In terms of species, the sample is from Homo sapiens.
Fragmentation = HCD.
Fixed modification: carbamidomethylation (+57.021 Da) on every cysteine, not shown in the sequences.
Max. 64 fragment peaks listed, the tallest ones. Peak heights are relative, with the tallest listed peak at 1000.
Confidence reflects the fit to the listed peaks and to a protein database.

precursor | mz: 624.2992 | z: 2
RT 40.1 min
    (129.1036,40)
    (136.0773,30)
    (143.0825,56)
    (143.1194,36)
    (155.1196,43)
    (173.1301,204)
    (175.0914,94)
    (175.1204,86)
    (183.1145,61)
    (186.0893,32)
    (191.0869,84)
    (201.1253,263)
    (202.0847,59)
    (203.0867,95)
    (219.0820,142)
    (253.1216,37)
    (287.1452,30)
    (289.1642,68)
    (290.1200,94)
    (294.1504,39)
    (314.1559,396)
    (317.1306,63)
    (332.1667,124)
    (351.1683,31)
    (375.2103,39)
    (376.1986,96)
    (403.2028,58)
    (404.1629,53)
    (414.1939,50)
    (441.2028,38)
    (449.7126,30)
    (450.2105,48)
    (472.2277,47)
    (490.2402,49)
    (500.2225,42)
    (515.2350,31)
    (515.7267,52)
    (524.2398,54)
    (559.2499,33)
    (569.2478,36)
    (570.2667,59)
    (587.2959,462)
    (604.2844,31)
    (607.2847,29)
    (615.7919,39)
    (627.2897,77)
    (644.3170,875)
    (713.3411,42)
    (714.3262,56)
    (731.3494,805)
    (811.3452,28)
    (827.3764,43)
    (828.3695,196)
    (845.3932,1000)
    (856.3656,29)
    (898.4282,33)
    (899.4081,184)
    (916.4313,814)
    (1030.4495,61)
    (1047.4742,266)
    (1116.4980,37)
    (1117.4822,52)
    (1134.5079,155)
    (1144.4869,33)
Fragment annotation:
175.1204: y1 +R
289.1642: y2 +N
376.1986: y3 +S
490.2402: y4 +N
587.2959: y5 +P
644.3170: y6 +G
731.3494: y7 +S
845.3932: y8 +N
916.4313: y9 +A
1047.4742: y10 +M
524.2398: y10 2+
1134.5079: y11 +S
201.1253: b2 +LS
332.1667: b3 +M
403.2028: b4 +A
604.2844: b6 +NS
472.2277: y4-H2O
570.2667: y5-NH3
627.2897: y6-NH3
713.3411: y7-H2O
714.3262: y7-NH3
827.3764: y8-H2O
828.3695: y8-NH3
414.1939: y8-H2O 2+
898.4282: y9-H2O
899.4081: y9-NH3
449.7126: y9-H2O 2+
450.2105: y9-NH3 2+
1030.4495: y10-NH3
515.2350: y10-H2O 2+
515.7267: y10-NH3 2+
1116.4980: y11-H2O
1117.4822: y11-NH3
183.1145: b2-H2O
314.1559: b3-H2O
500.2225: b5-NH3
173.1301: a2
375.2103: a4
615.7919: precursor-NH3 2+
175.0914: MA-CO internal
186.0893: AN internal
191.0869: SM-CO internal
202.0847: NS internal
203.0867: MA internal
219.0820: SM internal
290.1200: SMA internal
317.1306: MAN internal
404.1629: SMAN internal
Candidate: LSMANSGPNSNR, 99%
Mods: none
Calculated mass: 1246.5724 Da
Intensity explained: 93%
From protein: RING-type E3 ubiquitin-protein ligase PPIL2 (PPIL2, Q13356)
Residues: 366-377
Observed mass: 1246.584 Da
Order not shown by the fragments: none